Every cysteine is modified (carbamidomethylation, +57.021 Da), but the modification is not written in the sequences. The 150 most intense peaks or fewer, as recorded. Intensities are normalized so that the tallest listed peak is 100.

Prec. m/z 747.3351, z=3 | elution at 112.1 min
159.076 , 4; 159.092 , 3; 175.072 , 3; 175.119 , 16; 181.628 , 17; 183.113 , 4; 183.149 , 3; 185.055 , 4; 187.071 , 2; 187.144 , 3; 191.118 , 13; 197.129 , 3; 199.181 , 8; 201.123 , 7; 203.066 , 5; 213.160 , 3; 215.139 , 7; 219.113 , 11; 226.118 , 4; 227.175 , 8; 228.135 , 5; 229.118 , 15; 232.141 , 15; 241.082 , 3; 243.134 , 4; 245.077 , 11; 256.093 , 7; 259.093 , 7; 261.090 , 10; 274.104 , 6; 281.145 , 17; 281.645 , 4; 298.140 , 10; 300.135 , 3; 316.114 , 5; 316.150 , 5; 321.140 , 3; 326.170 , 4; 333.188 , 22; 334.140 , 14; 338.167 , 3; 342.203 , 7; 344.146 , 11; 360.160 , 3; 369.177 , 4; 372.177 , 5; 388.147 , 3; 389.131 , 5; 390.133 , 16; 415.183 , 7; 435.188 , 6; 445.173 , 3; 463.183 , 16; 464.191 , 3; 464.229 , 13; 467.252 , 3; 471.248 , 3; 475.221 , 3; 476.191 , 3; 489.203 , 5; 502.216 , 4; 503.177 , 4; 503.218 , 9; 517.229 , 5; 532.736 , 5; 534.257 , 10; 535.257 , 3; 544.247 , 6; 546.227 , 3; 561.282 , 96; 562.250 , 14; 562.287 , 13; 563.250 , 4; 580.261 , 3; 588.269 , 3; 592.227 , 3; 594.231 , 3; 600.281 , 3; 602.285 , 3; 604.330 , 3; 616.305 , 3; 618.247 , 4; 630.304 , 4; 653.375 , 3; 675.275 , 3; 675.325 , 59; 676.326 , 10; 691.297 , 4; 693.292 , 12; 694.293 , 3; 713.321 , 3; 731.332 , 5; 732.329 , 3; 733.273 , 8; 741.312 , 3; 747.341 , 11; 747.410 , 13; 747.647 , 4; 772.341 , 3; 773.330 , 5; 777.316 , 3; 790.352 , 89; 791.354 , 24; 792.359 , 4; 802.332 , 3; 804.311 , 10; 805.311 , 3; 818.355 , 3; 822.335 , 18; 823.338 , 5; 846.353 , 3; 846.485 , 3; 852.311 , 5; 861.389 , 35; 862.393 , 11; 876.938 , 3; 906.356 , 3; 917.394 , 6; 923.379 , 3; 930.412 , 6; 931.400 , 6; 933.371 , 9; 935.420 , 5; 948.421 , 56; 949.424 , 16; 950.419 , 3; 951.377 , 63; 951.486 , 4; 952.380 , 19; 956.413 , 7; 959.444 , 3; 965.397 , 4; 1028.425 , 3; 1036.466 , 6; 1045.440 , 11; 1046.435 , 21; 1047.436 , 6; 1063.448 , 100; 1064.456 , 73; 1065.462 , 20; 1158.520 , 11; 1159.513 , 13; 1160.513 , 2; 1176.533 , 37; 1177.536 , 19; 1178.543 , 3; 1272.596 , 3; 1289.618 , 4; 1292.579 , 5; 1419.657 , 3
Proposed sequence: FADEVMEEILDSADNPMTGR (near certain)
Modified residues: none; Share of listed intensity explained: 80%; Backbone bonds with an ion: 18 of 19; Measured neutral mass: 2238.983 Da; Residues the ladder does not order: F1-A2
Peak annotations:
SA internal 159.076
DS-CO internal 175.072
y(1) 175.119
DS-H2O internal 185.055
AD internal 187.071
a(2) 191.118
IL-CO internal 199.181
EV-CO internal 201.123
DS internal 203.066
EI-CO internal 215.139
b(2) 219.113
IL internal 227.175
EV internal 229.118
y(2) 232.141
EE-H2O internal 241.082
EI internal 243.134
DE internal 245.077
DSA-H2O internal 256.093
EE internal 259.093
ME internal 261.090
DSA internal 274.104
y(5) 2+ 281.145
y(5) 2+ iso1 281.645
LDS-H2O internal 298.140
ADE internal 316.114
LDS internal 316.150
y(3) 333.188
b(3) 334.140
y(6) 2+ 338.167
ILD internal 342.203
DEV internal 344.146
EVM internal 360.160
EEI internal 372.177
SADN internal 388.147
DSAD internal 389.131
MEE internal 390.133
ADEV internal 415.183
a(4) 435.188
b(4)-H2O 445.173
b(4) 463.183
y(4) 464.229
EILD internal 471.248
EVME internal 489.203
MEEI internal 503.218
a(5) 534.257
a(5) iso1 535.257
y(5) 561.282
b(5) 562.250
y(5) iso1 562.287
b(5) iso1 563.250
y(11)-NH3 2+ 580.261
b(6)-H2O 675.275
y(6) 675.325
y(6) iso1 676.326
b(6) 693.292
b(6) iso1 694.293
y(7)-H2O 772.341
y(7)-NH3 773.330
y(7) 790.352
y(7) iso1 791.354
y(7) iso2 792.359
b(7) 822.335
b(7) iso1 823.338
y(8) 861.389
y(8) iso1 862.393
a(8) 923.379
y(9)-H2O 930.412
y(9)-NH3 931.400
b(8)-H2O 933.371
y(9) 948.421
y(9) iso1 949.424
b(8) 951.377
b(8) iso1 952.380
y(10)-H2O 1045.440
y(10) 1063.448
y(10) iso1 1064.456
y(10) iso2 1065.462
y(11)-H2O 1158.520
y(11) 1176.533
y(11) iso1 1177.536
y(11) iso2 1178.543
y(12)-NH3 1272.596
y(12) 1289.618
b(11) 1292.579

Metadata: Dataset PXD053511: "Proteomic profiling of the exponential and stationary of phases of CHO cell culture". The sample was taken from Cricetulus griseus. Protein cleavage by trypsin. The spectra come from Orbitrap Eclipse, and fragmentation was by HCD.